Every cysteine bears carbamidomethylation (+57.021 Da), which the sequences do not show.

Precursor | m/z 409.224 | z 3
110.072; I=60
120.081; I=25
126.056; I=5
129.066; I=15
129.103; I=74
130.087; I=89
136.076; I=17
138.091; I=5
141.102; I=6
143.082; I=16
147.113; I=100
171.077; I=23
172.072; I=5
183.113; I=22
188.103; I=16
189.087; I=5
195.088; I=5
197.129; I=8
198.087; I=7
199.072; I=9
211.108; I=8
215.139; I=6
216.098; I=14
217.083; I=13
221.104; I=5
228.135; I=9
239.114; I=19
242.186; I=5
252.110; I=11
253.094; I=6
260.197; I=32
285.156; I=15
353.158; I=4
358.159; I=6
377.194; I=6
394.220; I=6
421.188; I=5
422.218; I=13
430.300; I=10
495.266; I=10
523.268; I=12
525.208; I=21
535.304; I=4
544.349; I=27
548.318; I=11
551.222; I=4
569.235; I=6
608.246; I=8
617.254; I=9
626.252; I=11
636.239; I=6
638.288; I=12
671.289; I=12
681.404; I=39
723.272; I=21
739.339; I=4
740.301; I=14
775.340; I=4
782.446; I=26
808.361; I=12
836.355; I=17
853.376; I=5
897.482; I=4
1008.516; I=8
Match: INTDTHNGIIK, 0.99
Modifications: none; Chemical formula: C52H88N16O18; Calculated mass: 1224.6463 Da; Explained intensity: 63%; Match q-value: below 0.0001; Protein match: Major surface protein (HMPREF9195_00983, A0AA87NTL4); Protein positions: 478-488; Precursor neutral mass: 1224.650 Da
Assignments: H immonium 110.072, y1-H2O 129.103, y1-NH3 130.087, y1 147.113, int. NG 172.072, int. NT-CO 188.103, int. TD-CO 189.087, int. NT-H2O 198.087, int. TD-H2O 199.072, b2-NH3 211.108, int. NT 216.098, int. TD 217.083, int. TH-H2O 221.104, b2 228.135, int. TH 239.114, y2-H2O 242.186, int. HN 252.110, y2 260.197, int. NGI 285.156, int. THN 353.158, int. HNGI 422.218, y4 430.300, y5 544.349, y6 681.404, y7 782.446, b8-NH3 836.355, b8 853.376, y8 897.482

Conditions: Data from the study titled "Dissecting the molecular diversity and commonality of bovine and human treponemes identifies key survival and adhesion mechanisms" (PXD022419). The sample: material: cell pellet. Proteins were subjected to digestion with trypsin. Measured on Q Exactive.